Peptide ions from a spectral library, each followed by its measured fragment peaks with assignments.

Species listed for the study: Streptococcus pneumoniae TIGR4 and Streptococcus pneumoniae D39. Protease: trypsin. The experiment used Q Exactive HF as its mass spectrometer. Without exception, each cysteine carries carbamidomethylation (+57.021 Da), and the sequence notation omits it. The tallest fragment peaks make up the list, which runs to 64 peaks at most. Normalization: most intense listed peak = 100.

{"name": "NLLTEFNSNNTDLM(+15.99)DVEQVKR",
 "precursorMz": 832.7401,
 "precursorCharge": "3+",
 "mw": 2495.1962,
 "masses": [200.14,228.13,175.12,341.22,873.47,659.37,758.44,183.11,956.51,1184.62,530.33,231.10,1020.49,1248.62,1349.65,1069.59,303.21,402.28,1133.58,326.17,262.12,282.17,531.35,249.12,1285.68,324.19,874.44,197.13,850.43,300.24,1039.03,215.14,338.29,323.21,195.02],
 "heights": [100,34,20,20,18,17,16,15,14,14,14,14,12,11,11,11,9,9,8,8,7,7,6,6,6,6,6,6,6,5,5,5,5,5,5],
 "annotation": ["a2","b2","y1","b3","y7","y5","y6","","y8-CH4SO","y10-CH4SO","y4","int TE","y8","y10","y11","y9-CH4SO","y2","y3","y9","","int FN","","","","","b3-NH3","","int LT-H2O","","","","int LT","","b3-H2O",""]}
Assignment confidence: firm

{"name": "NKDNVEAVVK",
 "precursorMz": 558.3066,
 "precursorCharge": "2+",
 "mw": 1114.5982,
 "masses": [129.10,175.12,209.09,147.11,84.08,246.18,507.31,210.03,86.10,226.12,130.09,416.28,184.11,270.18,271.18,529.23,506.28,873.47,158.09,185.15,259.14,329.15,254.11,539.31,545.34,345.25,644.40,212.02,372.22,198.13,497.30,243.15,540.33,414.21,143.12,501.28,758.45,523.31,549.80,87.06,341.15,247.29,169.06,221.22,171.11,678.98,284.20,571.28,455.20,355.27,337.16,173.75,88.04,106.40],
 "heights": [100,62,58,55,48,40,39,35,30,27,26,24,24,22,19,19,19,19,16,15,14,13,12,12,12,11,11,11,10,10,10,10,10,10,9,9,9,9,9,8,8,8,8,8,8,7,7,7,7,7,7,6,6,6],
 "annotation": ["y1-H2O","","","y1","K-NH3 immonium","y2","","","","b2-NH3","y1-NH3","y4","","int AVV","","","","y8","","","","int DNV","","","y5","y3","y6","","","","","b2","","","","y9²⁺","y7","","p-NH3²⁺","a1","b3-NH3","","","","","","","b5","","","","","",""]}
Assignment confidence: firm